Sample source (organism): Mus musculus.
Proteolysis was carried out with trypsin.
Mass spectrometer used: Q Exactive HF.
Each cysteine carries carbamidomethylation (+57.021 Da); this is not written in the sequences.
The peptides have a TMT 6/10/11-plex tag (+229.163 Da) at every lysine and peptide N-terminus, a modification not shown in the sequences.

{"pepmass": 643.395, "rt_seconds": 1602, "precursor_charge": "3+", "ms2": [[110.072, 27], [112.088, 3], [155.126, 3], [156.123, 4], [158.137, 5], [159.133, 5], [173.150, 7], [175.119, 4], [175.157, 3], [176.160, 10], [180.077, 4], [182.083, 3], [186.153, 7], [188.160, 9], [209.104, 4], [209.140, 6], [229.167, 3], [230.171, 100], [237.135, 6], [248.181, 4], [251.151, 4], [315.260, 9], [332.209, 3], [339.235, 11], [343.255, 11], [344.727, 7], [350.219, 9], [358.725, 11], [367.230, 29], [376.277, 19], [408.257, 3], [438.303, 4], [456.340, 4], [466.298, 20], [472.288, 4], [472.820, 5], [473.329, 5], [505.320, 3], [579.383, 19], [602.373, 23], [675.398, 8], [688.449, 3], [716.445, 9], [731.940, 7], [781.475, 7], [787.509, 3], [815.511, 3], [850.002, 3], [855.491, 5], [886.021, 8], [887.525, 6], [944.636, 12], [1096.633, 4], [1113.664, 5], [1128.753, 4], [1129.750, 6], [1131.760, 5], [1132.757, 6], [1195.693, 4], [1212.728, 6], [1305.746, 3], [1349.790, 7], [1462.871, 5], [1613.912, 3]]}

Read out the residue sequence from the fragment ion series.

Taking the precursor at m/z 643.395 with its charge of 3+, we get a neutral mass of 1927.163 Da.

y series | from C-terminus | start H2O + H+ (19.018):
y1 376.277: +357.259 = K(+229.16)
y2 505.320: +129.043 = E
y3 602.373: +97.053 = P
y(n) 1113.664: +511.291 = a gap (residues unknown)
y(n) 1212.728: +99.064 = V
y(n) 1349.790: +137.062 = H
y(n) 1462.871: +113.081 = L/I
From: last y ion; to: whole peptide (MH+); difference: 465.30 = perhaps H + V, after taking off the terminal +229.16 (order unknown)

b-ion ladder, read starting at the N-terminus, from a single proton (1.007):
b1 367.230: +366.223 = H with the terminal +229.16
b2 466.298: +99.068 = V
b3 579.383: +113.085 = L/I
b4 716.445: +137.062 = H
b5 815.511: +99.066 = V

Combined: HVLHV[511.291 Da]PEK. These steps give only the mass of each gap. Read L as L or I.

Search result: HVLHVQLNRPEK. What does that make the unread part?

511.291 Da is QLNR, whose residues add up to 511.287.
Peptide mass: 1927.152 Da (calculated).

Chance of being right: 99%
Peaks accounted for:
110.072,imm(H)
112.088,imm(R-NH3)
209.140,internal HV-CO
230.171,cleaved tag
237.135,internal HV
251.151,internal LH
339.235,a1
350.219,internal VLH
358.725,b4^2+
367.230,b1
376.277,y1
408.257,b5^2+
438.303,a2
466.298,b2
472.288,b6^2+
505.320,y2
579.383,b3
602.373,y3
675.398,y9^2+
688.449,a4
716.445,b4
731.940,y10^2+
781.475,y11^2+
815.511,b5
855.491,y5-NH3
1096.633,y7-NH3
1113.664,y7
1195.693,y8-NH3
1212.728,y8
1349.790,y9
1462.871,y10